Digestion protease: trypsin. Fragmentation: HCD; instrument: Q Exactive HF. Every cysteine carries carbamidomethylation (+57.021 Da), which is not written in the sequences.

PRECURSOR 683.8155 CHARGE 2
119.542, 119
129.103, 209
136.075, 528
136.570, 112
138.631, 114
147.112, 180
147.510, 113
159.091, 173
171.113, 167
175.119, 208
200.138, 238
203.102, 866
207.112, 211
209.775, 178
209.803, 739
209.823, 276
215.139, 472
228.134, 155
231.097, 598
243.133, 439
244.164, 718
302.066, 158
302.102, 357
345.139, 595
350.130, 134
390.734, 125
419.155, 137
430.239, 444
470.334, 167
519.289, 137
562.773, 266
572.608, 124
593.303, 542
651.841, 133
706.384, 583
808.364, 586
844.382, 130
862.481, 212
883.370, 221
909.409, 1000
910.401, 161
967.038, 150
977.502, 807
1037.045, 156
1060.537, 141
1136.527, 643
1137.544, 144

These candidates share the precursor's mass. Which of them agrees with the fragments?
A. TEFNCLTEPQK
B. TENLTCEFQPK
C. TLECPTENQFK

(B)

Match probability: 0.99
Fragment matches: 129.103 [y1-H2O] | 147.112 [y1] | 203.102 [a2] | 231.097 [b2] | 244.164 [y2] | 345.139 [b3] | 519.289 [y4] | 808.364 [y6] | 909.409 [y7] | 1136.527 [y9]